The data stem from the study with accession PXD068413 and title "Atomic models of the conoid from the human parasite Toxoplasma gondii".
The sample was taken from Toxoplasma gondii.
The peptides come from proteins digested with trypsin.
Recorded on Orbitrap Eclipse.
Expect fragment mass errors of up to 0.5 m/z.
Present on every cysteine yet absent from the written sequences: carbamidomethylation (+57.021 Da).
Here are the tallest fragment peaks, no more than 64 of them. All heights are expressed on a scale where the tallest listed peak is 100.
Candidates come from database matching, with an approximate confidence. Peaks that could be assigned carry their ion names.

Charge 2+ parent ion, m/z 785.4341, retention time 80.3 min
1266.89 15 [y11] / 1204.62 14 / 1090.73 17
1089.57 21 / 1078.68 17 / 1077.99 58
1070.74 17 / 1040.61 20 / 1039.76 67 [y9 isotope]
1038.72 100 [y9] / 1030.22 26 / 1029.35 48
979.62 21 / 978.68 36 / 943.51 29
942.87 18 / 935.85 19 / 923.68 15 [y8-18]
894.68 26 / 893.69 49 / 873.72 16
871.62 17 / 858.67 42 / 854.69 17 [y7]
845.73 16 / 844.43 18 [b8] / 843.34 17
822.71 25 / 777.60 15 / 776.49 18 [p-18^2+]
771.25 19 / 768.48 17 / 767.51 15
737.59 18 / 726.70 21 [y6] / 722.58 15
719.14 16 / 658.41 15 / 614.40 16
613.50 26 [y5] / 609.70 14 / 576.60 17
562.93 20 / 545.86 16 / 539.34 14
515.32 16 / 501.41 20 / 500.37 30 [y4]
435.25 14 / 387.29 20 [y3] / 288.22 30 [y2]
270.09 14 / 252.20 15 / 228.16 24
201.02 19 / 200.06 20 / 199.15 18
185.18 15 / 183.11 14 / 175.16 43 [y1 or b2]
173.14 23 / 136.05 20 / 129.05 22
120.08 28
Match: SSENNPSQLLLVLR [very high, 99%]
Elemental formula: C67H116N20O23
Monoisotopic mass: 1568.8522 Da
Intensity explained: 28%
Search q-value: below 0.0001
Protein match: Transmembrane protein (TGME49_296950, S8GU57)
Residues: 198-211
Precursor neutral mass: 1568.854 Da
Order not fixed by the main ion series: S1-E3, P6-S7, L13-R14